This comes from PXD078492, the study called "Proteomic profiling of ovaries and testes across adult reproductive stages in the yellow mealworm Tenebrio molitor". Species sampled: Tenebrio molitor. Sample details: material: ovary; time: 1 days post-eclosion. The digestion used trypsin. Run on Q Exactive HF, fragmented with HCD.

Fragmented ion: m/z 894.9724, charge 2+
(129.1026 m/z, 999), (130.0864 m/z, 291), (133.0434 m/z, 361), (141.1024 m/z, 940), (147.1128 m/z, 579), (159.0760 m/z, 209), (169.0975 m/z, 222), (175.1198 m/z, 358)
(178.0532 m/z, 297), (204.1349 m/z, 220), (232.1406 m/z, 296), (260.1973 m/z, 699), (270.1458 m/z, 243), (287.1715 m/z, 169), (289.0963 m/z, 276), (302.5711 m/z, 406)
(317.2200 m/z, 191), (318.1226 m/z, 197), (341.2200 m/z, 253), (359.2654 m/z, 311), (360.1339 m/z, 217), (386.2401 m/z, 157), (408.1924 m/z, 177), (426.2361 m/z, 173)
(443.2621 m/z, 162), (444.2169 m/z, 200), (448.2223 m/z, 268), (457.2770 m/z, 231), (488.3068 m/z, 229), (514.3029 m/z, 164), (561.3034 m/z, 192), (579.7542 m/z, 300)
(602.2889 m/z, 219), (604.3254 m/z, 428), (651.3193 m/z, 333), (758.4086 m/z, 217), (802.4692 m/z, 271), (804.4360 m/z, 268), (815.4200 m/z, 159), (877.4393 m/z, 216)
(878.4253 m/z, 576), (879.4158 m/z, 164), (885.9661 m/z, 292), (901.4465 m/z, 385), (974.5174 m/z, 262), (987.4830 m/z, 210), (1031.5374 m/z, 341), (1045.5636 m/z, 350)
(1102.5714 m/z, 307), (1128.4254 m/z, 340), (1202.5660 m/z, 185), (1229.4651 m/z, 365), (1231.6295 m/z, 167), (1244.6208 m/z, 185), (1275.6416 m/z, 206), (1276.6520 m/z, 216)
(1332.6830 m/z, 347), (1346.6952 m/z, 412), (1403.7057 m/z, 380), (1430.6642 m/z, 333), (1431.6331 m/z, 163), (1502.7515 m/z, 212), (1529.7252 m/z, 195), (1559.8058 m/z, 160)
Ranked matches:
- KTGVATEAGD[Carbamidomethyl]TNVEVLK: 0.80
- KTGVATE[Carbamidomethyl]AGDTNVEVLK: 0.10
Measured neutral mass: 1787.930 Da
Assigned peaks (top candidate): 147.1128 (y1), 260.1973 (y2), 359.2654 (y3), 488.3068 (y4), 802.4692 (y7), 974.5174 (y8), 1031.5374 (y9), 1102.5714 (y10), 1231.6295 (y11), 1332.6830 (y12), 1403.7057 (y13), 1502.7515 (y14), 1559.8058 (y15), 287.1715 (b3), 386.2401 (b4), 457.2770 (b5), 758.4086 (b8), 815.4200 (b9), 987.4830 (b10), 1202.5660 (b12), 651.3193 (b13++), 1430.6642 (b14), 1529.7252 (b15), 129.1026 (y1-H2O), 130.0864 (y1-NH3), 270.1458 (b3-NH3), 885.9661 (prec-H2O++)